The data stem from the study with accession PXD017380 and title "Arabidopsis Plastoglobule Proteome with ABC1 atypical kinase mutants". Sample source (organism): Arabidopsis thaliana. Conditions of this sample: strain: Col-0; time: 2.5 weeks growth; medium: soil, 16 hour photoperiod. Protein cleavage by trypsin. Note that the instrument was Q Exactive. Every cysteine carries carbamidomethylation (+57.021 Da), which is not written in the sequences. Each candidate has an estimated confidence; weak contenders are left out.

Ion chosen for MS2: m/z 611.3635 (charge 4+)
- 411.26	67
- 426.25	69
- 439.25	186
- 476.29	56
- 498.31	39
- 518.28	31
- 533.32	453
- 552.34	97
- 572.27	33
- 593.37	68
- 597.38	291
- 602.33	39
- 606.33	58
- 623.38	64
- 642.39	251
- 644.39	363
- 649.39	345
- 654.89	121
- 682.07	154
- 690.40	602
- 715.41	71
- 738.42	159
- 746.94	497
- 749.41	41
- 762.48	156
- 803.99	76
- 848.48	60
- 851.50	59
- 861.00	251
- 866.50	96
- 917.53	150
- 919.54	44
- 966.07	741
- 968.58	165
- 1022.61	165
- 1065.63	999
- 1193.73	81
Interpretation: STPLLPLDILADKPPTKPLDVAK (prob. 0.99)
Calculated mass: 2441.4145 Da | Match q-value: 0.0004 | Protein: Translocon-associated protein subunit beta (AXX17_At5g13480, A0A178UED6) | Location: 134-156 | Measured neutral mass: 2441.425 Da | Termini: one end was not made by the enzyme | Order not shown by the fragments: S1-L4, D8-I9, P15-K17, P18-K23
Peak labels: 476.29 y9-NH3^2, 498.31 y14^3, 533.32 y10^2, 597.38 y11^2, 623.38 int PLDILA, 642.39 y6, 644.39 y18^3, 649.39 int PLLPLD, 654.89 y12^2, 682.07 y19^3, 690.40 y13^2, 738.42 y14-NH3^2, 746.94 y14^2, 861.00 y16^2, 917.53 y17^2, 966.07 y18^2, 968.58 y9, 1022.61 y19^2, 1065.63 y10, 1193.73 y11